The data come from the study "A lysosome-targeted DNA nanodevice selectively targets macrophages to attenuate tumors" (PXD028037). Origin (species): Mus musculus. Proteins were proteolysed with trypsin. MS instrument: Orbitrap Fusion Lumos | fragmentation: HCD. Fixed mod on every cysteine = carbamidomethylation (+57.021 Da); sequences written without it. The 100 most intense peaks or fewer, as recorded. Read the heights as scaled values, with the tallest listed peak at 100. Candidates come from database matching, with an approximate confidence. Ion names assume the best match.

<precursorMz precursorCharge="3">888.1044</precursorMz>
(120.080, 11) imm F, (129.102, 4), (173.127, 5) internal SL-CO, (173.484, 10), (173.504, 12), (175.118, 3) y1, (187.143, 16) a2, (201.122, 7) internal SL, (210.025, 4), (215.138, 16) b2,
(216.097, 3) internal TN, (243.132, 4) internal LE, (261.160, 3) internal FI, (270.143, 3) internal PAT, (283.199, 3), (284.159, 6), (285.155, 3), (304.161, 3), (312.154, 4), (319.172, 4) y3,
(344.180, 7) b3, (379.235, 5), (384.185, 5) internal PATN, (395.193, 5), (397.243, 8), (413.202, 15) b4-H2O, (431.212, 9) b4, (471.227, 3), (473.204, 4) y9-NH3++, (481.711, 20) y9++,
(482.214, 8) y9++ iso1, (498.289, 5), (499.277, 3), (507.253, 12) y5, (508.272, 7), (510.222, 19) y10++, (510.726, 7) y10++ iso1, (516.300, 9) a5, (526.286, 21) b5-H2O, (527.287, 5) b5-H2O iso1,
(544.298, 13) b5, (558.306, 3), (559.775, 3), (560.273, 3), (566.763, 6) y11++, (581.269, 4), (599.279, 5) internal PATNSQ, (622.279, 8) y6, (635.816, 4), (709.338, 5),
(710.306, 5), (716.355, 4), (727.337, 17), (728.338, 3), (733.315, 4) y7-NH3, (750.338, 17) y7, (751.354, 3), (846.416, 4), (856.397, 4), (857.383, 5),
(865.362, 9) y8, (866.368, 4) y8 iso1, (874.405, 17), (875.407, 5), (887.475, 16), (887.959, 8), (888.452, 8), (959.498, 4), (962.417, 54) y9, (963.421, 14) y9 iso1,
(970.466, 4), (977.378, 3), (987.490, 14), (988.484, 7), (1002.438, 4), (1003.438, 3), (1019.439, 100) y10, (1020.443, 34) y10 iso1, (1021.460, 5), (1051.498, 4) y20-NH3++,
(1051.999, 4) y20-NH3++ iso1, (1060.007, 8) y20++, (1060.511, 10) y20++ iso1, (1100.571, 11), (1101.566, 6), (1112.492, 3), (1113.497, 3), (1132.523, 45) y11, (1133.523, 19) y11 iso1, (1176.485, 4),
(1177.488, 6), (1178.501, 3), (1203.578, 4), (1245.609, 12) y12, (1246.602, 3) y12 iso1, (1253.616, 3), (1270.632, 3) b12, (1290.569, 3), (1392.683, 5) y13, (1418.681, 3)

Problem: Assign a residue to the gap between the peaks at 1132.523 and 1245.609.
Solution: The match is leucine or isoleucine (L/I): gap 113.086, residue mass 113.084.

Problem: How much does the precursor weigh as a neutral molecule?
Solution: The neutral mass is 2661.291 Da, from (m/z − 1.00728) × 3.

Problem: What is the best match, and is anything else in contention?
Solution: TLESLPATNSQQFILGPDQDSTGSR 99%

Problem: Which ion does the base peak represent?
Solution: Peak m/z 1019.439 -> y10: the last 10 residues (GPDQDSTGSR), charge 1+.

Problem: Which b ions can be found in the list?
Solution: b2, b3, b4, b5 and b12.

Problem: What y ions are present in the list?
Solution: y1, y3, y5, y6, y7, y8, y9, y10, y11, y12, y13 and y20.